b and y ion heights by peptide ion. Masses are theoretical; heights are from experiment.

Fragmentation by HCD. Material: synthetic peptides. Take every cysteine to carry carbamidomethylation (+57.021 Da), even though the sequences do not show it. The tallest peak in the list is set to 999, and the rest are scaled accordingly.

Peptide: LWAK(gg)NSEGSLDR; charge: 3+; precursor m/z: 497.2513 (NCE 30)
175.119 210 y1+
245.635 20 y4++
290.146 110 y2+
300.171 290 b2+
371.208 70 b3+
382.183 10 y7++
403.230 110 y3+
490.262 140 y4+
547.283 999 y5+
560.273 180 y9++
595.792 270 y10++
613.346 40 b4+
658.318 100 b11++
676.326 240 y6+
688.831 140 y11++
763.358 240 y7+
877.401 440 y8+
1119.539 30 y9+

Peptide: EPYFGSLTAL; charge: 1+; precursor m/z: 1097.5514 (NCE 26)
537.234 353 b4+
681.288 323 b6+
708.393 645 y7+
794.372 738 b7+
895.420 968 b8+
966.457 999 b9+

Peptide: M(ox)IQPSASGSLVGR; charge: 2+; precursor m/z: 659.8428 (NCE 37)
175.119 40 y1+
232.140 60 y2+
261.127 170 b2+
331.209 30 y3+
389.185 190 b3+
444.293 20 y4+
465.754 10 y10++
531.325 20 y5+
588.346 70 y6+
675.378 120 y7+
746.416 60 y8+
833.448 110 y9+
930.500 999 y10+
1058.559 130 y11+
1171.643 10 y12+

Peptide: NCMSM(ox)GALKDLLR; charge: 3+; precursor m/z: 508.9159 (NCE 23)
175.119 20 y1+
275.081 230 b2+
322.708 20 y5++
401.287 10 y3+
406.121 30 b3+
443.279 30 y8++
516.314 20 y4+
516.797 40 y9++
560.313 519 y10++
625.833 999 y11++
705.849 120 y12++

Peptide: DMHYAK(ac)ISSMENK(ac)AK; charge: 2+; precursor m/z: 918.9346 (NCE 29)
147.113 60 y1+
218.150 80 y2+
384.134 999 b3+
388.255 80 y3+
502.298 130 y4+
547.197 430 b4+
618.234 260 b5+
762.381 50 y6+
788.340 480 b6+
795.901 470 y13++
849.413 200 y7+
901.424 320 b7+
936.445 529 y8+
1049.530 370 y9+
1219.635 310 y10+
1290.672 470 y11+
1453.736 330 y12+